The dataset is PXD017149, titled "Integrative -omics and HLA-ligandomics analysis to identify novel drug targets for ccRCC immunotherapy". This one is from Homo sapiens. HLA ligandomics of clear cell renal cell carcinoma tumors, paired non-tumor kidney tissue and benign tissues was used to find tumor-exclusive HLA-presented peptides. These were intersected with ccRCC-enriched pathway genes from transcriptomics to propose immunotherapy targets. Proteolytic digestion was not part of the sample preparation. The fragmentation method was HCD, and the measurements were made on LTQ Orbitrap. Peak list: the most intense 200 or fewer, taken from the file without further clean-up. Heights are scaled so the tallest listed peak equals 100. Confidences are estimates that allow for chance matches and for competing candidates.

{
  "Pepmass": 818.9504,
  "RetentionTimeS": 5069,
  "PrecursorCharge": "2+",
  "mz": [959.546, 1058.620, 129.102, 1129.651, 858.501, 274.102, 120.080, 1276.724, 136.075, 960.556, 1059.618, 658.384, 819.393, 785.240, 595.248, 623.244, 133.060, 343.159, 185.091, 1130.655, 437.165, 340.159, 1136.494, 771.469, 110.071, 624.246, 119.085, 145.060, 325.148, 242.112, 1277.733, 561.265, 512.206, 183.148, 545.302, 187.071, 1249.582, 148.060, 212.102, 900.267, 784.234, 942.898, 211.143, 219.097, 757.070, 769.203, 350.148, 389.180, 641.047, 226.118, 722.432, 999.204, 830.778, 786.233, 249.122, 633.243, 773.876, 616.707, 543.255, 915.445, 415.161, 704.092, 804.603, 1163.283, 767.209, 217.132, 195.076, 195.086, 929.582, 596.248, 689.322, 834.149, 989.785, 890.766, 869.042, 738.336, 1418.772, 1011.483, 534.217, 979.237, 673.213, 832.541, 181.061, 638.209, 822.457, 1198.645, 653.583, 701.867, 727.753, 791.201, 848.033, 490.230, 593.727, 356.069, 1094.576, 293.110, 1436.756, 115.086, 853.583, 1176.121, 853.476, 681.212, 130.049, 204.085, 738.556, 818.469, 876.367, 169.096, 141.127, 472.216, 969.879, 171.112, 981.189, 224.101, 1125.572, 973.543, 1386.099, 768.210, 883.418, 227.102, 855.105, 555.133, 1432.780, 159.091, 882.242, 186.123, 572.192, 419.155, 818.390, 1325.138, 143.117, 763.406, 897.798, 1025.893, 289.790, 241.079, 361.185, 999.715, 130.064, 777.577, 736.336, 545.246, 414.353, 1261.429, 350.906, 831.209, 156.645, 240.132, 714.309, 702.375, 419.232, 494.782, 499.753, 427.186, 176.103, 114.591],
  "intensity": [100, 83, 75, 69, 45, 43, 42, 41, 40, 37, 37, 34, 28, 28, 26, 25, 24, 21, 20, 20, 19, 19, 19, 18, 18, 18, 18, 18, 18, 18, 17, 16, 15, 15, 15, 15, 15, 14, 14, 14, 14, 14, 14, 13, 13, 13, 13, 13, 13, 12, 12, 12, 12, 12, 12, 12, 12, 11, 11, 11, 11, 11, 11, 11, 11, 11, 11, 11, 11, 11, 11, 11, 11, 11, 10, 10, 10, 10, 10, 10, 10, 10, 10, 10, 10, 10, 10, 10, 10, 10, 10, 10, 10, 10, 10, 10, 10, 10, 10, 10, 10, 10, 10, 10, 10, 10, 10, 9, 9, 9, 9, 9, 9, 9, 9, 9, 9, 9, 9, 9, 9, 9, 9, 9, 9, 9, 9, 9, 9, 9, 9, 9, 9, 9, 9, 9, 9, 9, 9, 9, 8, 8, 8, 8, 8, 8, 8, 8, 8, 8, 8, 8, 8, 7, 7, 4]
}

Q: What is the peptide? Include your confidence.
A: GTTTFAVTSILRVAAE
Probability: 99%
Next best: -

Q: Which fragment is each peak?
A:
y1	148.060
y2	219.097
y5	545.302
y6	658.384
y7	771.469
y8	858.501
y9	959.546
y10	1058.620
y11	1129.651
y12	1276.724
y1-H2O	130.049
b3-H2O	242.112
b4-H2O	343.159
b5-H2O	490.230
b6-H2O	561.265
imm. F	120.080
y9 M+1	960.556
y10 M+1	1059.618
y11 M+1	1130.655
y12 M+1	1277.733